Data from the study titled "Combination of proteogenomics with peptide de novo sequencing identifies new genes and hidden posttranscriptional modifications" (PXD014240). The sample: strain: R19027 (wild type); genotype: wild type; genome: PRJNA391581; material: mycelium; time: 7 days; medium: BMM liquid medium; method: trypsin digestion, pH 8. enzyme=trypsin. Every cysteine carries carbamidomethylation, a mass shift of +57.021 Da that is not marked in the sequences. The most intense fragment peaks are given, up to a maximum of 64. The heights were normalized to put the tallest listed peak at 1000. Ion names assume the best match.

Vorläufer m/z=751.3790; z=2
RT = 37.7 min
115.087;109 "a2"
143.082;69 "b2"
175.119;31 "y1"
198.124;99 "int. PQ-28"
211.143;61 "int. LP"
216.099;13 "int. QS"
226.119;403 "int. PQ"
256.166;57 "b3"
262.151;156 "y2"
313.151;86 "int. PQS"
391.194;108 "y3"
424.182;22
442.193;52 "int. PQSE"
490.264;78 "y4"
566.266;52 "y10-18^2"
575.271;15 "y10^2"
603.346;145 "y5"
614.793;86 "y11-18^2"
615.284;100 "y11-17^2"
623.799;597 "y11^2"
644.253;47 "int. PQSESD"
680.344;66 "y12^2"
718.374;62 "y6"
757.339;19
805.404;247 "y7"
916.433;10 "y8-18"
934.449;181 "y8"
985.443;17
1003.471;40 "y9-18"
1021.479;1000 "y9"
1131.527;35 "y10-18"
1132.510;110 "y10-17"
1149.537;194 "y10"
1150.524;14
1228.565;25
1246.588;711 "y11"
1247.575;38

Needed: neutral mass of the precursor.
1500.743 Da, the result of (m/z minus 1.00728) times 2.

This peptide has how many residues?
It has 14 residues.

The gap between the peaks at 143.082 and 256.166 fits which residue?
Peak-to-peak difference 113.084; matches leucine or isoleucine (L/I), residue mass 113.084.

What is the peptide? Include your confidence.
* AALPQSESDLVESR (0.99)

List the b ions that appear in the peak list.
b2 and b3.

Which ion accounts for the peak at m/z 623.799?
It is y11^2 at m/z 623.799: the last 11 residues (PQSESDLVESR), charge 2+.

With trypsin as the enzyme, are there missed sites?
Missed sites: 0.

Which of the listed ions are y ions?
y1, y2, y3, y4, y5, y6, y7, y8, y9, y10, y11 and y12.